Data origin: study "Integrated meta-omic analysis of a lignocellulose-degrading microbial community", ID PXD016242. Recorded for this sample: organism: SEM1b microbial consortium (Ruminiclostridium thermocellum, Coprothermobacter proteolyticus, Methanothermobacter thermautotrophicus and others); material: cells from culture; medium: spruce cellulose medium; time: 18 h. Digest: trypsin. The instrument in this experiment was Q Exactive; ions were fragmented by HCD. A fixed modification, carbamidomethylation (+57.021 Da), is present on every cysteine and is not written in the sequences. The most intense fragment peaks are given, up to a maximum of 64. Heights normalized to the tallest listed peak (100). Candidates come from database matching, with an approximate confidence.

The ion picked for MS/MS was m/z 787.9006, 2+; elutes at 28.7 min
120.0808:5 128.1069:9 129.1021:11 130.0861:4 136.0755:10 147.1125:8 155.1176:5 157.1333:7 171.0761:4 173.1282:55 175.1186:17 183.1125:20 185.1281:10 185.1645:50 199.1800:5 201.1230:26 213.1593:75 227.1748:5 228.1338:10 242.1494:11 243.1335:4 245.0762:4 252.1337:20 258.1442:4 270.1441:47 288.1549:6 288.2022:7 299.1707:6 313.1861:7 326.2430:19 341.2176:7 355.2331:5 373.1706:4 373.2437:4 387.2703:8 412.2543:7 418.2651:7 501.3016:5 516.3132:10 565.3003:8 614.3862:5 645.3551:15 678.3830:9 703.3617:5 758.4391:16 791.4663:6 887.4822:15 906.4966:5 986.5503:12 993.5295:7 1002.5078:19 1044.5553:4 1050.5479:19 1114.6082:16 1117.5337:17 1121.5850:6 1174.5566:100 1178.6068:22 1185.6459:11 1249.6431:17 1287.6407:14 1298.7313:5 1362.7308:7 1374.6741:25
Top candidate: VTSIGDDELEEVIR, almost certain
Mods: none
Formula: C66H111N17O27
Error: +2.0 ppm
Share of listed intensity explained: 61%
Bond coverage: 12 of 13
Protein: Pyruvate carboxyltransferase (Cthe_3157, A3DK73)
Residues: 435-448
Taxon: Acetivibrio thermocellus
Residues whose order the peaks leave open: V1-T2
What each peak is: 175.1186 y1 +R, 288.2022 y2 +I, 387.2703 y3 +V, 516.3132 y4 +E, 645.3551 y5 +E, 758.4391 y6 +L, 887.4822 y7 +E, 1002.5078 y8 +D, 1117.5337 y9 +D, 1174.5566 y10 +G, 1287.6407 y11 +I, 1374.6741 y12 +S, 201.1230 b2 +VT, 288.1549 b3 +S, 183.1125 b2-H2O, 270.1441 b3-H2O, 173.1282 a2, 185.1645 internal VI-CO, 213.1593 internal VI, 243.1335 internal EL, 245.0762 internal DE, 258.1442 internal SIG, 373.1706 internal SIGD